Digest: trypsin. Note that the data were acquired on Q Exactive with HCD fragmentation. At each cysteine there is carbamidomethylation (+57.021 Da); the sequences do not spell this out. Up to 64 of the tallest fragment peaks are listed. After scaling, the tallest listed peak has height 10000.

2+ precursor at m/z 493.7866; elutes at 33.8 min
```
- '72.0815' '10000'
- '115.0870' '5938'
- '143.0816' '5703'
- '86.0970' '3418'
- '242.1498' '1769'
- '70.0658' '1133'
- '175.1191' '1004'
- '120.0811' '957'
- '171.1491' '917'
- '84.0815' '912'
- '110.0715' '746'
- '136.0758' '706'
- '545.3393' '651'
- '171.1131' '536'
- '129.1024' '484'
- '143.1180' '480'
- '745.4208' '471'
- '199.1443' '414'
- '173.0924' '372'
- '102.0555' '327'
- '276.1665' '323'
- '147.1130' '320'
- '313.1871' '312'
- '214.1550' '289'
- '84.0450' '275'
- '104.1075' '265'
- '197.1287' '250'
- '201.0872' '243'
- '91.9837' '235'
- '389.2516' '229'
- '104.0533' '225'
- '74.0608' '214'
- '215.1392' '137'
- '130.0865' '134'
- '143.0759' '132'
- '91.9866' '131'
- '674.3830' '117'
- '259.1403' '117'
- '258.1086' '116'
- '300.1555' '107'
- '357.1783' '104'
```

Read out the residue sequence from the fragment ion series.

The precursor ion (m/z 493.7866, charge 2+) has a neutral mass of 985.559 Da.

Starting from water plus a proton (19.018), the y series reads from the C-terminus:
y1 175.1191: +156.1013 = R
y2 276.1665: +101.0474 = T
y3 389.2516: +113.0851 = L/I
y? 545.3393: +156.0877 = tentatively R, or G + V, order unknown
y? 674.3830: +129.0437 = E
y? 745.4208: +71.0378 = A
From the last y ion to the intact peptide (MH+): 241.15 = tentatively L/I + Q, order unknown

b series read N-terminus first; origin at a proton (1.007):
b? 143.0816: +142.0743 = maybe A + A
b? 242.1498: +99.0682 = V
b? 313.1871: +71.0373 = A

That gives (142.0743 Da)VAE(156.0877 Da)LTR; these steps do not settle the rest. L is written for L/I.

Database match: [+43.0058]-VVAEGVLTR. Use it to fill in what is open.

142.0743 = [+43.0058]-V (calculated 142.074)
156.0877 = GV (calculated 156.090)
Whole peptide: calculated 985.556 Da, measured 985.559.

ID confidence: 0.90
Fragment assignments: immonium V = 72.08 | immonium T = 74.06 | immonium E-18 = 84.05 | immonium L/I = 86.10 | immonium E = 102.06 | a1 = 115.09 | b1 = 143.08 | VA-28 internal = 143.12 | VA internal = 171.11 | AE-28 internal = 173.09 | y1 = 175.12 | LT-18 internal = 197.13 | AE internal = 201.09 | a2 = 214.16 | LT internal = 215.14 | b2 = 242.15 | AEG internal = 258.11 | y2-17 = 259.14 | y2 = 276.17 | VAE internal = 300.16 | b3 = 313.19 | VAEG internal = 357.18 | y3 = 389.25 | y5 = 545.34 | y6 = 674.38 | y7 = 745.42